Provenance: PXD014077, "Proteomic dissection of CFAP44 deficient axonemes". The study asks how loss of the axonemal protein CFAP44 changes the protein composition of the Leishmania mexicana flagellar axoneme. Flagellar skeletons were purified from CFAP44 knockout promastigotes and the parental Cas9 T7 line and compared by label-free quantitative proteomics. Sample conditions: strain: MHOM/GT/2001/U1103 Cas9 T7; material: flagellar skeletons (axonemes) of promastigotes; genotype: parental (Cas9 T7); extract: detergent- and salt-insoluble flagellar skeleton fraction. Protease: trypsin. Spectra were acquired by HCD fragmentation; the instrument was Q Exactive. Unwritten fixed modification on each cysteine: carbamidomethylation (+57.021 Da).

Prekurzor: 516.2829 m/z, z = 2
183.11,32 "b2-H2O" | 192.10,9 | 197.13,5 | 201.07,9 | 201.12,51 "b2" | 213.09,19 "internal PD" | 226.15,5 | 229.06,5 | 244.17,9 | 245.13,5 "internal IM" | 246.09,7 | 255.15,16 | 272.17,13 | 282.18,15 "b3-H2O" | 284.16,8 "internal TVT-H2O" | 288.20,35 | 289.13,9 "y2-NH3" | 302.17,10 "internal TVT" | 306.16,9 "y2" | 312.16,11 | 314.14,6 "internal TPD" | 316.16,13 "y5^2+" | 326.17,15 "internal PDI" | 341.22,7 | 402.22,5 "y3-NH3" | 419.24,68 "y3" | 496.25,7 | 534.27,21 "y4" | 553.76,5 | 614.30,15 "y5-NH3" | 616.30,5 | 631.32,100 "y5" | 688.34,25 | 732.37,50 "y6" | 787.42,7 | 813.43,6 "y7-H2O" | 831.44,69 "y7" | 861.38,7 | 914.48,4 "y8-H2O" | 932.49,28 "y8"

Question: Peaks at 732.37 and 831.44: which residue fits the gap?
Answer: The step is 99.07; valine (V) has residue mass 99.07 and matches it.

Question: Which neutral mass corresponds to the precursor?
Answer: 1030.551 Da, the result of (m/z minus 1.00728) times 2.

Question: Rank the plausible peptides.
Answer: VTVTPDIMR (very high, 99%)

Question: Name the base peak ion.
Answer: m/z 631.32 corresponds to y5, i.e. the last 5 residues (PDIMR), charge 1+.